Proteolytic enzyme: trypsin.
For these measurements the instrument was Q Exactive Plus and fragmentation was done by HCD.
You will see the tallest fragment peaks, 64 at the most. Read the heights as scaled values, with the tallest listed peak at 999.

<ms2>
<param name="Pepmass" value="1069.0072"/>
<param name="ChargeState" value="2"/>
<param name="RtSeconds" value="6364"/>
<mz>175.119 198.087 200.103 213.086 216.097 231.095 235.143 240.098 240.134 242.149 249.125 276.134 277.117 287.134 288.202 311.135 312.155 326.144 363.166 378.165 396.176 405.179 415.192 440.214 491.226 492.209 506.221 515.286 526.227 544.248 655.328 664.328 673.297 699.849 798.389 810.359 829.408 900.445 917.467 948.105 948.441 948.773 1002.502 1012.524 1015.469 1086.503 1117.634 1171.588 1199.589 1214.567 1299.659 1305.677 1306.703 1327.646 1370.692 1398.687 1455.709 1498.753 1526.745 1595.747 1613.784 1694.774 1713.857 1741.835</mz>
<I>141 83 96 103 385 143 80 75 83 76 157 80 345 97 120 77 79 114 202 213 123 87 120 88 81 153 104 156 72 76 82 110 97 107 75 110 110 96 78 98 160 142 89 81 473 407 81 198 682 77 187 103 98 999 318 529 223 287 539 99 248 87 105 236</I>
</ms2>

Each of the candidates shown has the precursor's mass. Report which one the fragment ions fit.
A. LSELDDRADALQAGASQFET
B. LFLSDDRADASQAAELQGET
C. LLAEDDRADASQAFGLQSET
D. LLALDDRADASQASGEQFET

Option A.

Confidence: 99%
Ion assignments:
int. SQ-H2O 198.09
int. QA 200.10
int. SQ 216.10
y(2)-H2O+ 231.10
int. LQ 242.15
int. FE-CO 249.13
int. QF 276.13
int. FE 277.12
int. ASQ 287.13
b(3)-H2O+ 312.16
int. SQF 363.17
y(3)-H2O+ 378.17
y(3)+ 396.18
int. QFE 405.18
int. SQFE 492.21
y(4)-H2O+ 506.22
b(12)-H2O++ 655.33
b(12)++ 664.33
b(6)+ 673.30
b(13)++ 699.85
b(16)-H2O++ 798.39
y(8)+ 810.36
b(7)+ 829.41
b(8)+ 900.45
b(9)+ 1015.47
b(10)+ 1086.50
a(11)+ 1171.59
b(11)+ 1199.59
a(12)+ 1299.66
b(12)+ 1327.65
a(13)+ 1370.69
b(13)+ 1398.69
b(14)+ 1455.71
a(15)+ 1498.75
b(15)+ 1526.75
b(16)-H2O+ 1595.75
b(16)+ 1613.78
y(16)+ 1694.77
b(17)+ 1741.84